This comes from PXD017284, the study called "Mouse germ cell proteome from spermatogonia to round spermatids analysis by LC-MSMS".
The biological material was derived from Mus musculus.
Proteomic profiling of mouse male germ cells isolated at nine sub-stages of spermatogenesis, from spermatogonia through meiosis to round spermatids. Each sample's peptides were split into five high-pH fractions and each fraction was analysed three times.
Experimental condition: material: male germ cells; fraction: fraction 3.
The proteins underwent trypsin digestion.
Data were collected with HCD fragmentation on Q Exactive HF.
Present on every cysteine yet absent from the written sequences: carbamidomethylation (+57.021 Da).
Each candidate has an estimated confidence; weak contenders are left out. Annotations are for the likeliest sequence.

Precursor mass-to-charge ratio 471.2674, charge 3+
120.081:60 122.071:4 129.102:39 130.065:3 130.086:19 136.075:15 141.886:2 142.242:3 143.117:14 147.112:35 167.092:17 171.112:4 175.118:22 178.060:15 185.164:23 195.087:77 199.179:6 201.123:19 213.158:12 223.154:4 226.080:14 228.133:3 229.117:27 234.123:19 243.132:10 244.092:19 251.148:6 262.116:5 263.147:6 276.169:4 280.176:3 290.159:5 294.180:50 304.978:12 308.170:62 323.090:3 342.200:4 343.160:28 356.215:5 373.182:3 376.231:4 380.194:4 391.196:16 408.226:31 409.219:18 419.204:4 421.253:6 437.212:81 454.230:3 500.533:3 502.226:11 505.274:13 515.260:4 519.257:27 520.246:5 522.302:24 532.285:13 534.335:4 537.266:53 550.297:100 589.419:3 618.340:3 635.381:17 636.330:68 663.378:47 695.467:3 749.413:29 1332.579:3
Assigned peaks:
120.081,immonium F
129.102,y1-18
130.086,y1-17
147.112,y1
167.092,a2
185.164,internal-LV-28
195.087,b2
201.123,internal-VE-28
213.158,internal-LV
223.154,internal-HL-28
226.080,internal-EN-18
229.117,internal-VE
234.123,internal-NF-28
243.132,internal-LE
244.092,internal-EN
251.148,internal-HL
262.116,internal-NF
276.169,y2-18
280.176,a3
290.159,b3-18
294.180,y2
308.170,b3
342.200,internal-LVE
343.160,internal-VEN
356.215,internal-LEL
380.194,internal-HLE
391.196,y3-17
408.226,y3
409.219,a4
419.204,b4-18
437.212,b4
519.257,y4-18
522.302,a5
532.285,b5-18
537.266,y4
550.297,b5
635.381,a6
636.330,y5
663.378,b6
749.413,y6
Peptide call: GHLELLLVENFK, high, 99%
PTMs: none
Explained intensity: 86%
Bond coverage: 10 of 11
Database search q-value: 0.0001
From protein: Structural maintenance of chromosomes protein 1B (Smc1b, Q920F6)
Position in protein: 2-13
Taxon: Mus musculus
Residues whose order the peaks leave open: G1-H2